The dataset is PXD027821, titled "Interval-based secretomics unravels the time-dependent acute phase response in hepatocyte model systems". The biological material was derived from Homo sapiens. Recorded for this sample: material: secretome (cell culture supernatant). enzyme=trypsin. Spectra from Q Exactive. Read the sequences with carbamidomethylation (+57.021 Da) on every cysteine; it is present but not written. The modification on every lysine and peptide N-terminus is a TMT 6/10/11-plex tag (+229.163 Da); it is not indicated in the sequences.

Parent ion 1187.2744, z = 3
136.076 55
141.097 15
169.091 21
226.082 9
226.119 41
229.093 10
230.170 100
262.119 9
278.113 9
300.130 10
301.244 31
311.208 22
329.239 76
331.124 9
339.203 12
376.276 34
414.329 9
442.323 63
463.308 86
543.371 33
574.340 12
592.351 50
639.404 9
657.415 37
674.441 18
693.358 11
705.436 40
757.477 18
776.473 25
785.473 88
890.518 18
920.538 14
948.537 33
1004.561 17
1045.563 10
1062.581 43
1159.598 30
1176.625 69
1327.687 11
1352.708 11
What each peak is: 136.076 (imm Y) | 226.119 (internal PAG) | 229.093 (internal NN) | 230.170 (whole tag) | 262.119 (internal NF) | 278.113 (internal YN) | 300.130 (internal NNA) | 301.244 (a_1) | 329.239 (b_1) | 331.124 (internal SEN) | 339.203 (internal PAGL) | 376.276 (y_1) | 414.329 (a_2) | 442.323 (b_2) | 463.308 (y_2) | 543.371 (b_3) | 574.340 (y_3-H2O) | 592.351 (y_3) | 639.404 (b_4-H2O) | 657.415 (b_4) | 705.436 (y_4) | 757.477 (a_5) | 776.473 (y_5) | 785.473 (b_5) | 890.518 (y_6) | 920.538 (a_6) | 948.537 (b_6) | 1004.561 (y_7) | 1045.563 (b_7-NH3) | 1062.581 (b_7) | 1159.598 (b_8-NH3) | 1176.625 (b_8) | 1327.687 (b_10-NH3) | 1352.708 (y_10)
Top candidate: VITNQYNNPAGLYSSENISNFNNALESK (99%)
Modified residues: only the fixed ones
Formula: C150[13C]8H245N39[15N]2O52
Calculated monoisotopic mass: 3558.7996 Da
Precursor mass error: +0.5 ppm
Backbone bonds with an ion: 16 of 27
Protein match: PDZ and LIM domain protein 1 (PDLIM1, O00151)
Species: Homo sapiens
Neutral mass: 3558.801 Da
Order not shown by the fragments: P9-I18, S19-F21